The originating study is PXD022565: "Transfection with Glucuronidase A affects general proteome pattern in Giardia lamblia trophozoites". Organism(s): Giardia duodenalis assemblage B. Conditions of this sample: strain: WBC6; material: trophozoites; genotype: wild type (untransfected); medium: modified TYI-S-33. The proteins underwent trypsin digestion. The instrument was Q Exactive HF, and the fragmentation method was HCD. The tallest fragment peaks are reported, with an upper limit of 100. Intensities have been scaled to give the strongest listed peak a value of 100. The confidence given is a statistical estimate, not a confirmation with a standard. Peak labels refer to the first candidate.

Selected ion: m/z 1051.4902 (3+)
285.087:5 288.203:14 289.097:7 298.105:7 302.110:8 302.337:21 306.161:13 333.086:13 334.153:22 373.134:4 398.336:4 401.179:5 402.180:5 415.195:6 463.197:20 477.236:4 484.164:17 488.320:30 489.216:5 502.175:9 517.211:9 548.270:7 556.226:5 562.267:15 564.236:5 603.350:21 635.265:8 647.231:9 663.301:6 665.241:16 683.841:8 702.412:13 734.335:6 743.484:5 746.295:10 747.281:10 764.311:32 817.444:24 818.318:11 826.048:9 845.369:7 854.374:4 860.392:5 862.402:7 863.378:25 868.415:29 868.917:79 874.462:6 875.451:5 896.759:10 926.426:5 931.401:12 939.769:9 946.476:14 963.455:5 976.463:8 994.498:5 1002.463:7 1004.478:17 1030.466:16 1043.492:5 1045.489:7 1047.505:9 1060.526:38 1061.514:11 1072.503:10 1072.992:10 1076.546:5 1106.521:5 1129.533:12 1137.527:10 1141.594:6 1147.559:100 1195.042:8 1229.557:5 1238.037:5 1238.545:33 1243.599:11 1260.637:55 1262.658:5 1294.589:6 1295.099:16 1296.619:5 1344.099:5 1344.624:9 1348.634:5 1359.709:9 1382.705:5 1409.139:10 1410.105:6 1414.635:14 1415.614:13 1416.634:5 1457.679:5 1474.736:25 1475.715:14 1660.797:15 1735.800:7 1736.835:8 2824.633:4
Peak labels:
288.20,y2
488.32,y4
603.35,y5
702.41,y6
817.44,y7
946.48,y8
1060.53,y9
1147.56,y10
1260.64,y11
1359.71,y12
1474.74,y13
1660.80,y14
502.18,b5
665.24,b6
764.31,b7
863.38,b8
976.46,b9
1047.51,b10
1043.49,y9-17
1129.53,y10-18
1243.60,y11-17
298.11,b3-18
484.16,b5-18
647.23,b6-18
746.30,b7-18
845.37,b8-18
1045.49,prec-18^3+
333.09,internal C[+57.0215]DG
373.13,internal ADAD
401.18,internal WDV
415.20,internal LWD
477.24,internal DYVV
Best match: EADADYVVLAC[+57.0215]DGLWDVLSNEDVDSLIR - 0.90
Modified residues: carbamidomethylation on C11
Observed mass: 3151.449 Da